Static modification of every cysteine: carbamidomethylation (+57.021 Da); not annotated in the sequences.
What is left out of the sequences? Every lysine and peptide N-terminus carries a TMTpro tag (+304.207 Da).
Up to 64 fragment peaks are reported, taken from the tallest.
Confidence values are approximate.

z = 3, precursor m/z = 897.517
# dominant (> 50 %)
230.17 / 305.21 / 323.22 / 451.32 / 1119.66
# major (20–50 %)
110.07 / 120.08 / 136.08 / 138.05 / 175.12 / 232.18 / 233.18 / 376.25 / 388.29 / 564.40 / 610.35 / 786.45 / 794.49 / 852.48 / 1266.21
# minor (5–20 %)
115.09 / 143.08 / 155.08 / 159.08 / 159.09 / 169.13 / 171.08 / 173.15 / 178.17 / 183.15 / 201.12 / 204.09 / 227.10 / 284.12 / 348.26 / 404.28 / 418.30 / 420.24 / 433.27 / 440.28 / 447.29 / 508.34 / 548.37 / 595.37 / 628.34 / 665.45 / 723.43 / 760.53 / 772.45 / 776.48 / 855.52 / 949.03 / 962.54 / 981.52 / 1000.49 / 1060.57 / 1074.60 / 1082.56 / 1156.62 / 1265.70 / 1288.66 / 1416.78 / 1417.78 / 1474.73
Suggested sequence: AAYLQ(deam)ETGKPLDETLK (0.99)
Intensity explained: 41%; Cleavages seen: 12 of 15; Source protein: Annexin A1 (ANXA1, P04083); Taxon: Homo sapiens; Stretches of unproven order: T7-G8, P10-D12
Labelled peaks: y1 +K 451.32 | y2 +L 564.40 | y3 +T 665.45 | y4 +E 794.49 | y7 +PLD 1119.66 | y8++ +K 776.48 | y10++ +TG 855.52 | b1 +A 376.25 | b2 +A 447.29 | b3 +Y 610.35 | b4 +L 723.43 | b5 +Q(deam) 852.48 | b6 +E 981.52 | b9++ +TGK 786.45 | b12++ +PLD 949.03 | a1 348.26 | imm(Y) 136.08 | whole tag 305.21

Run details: The origin of the sample is Homo sapiens. Cleaved with trypsin. Setup: Orbitrap Exploris 480, HCD.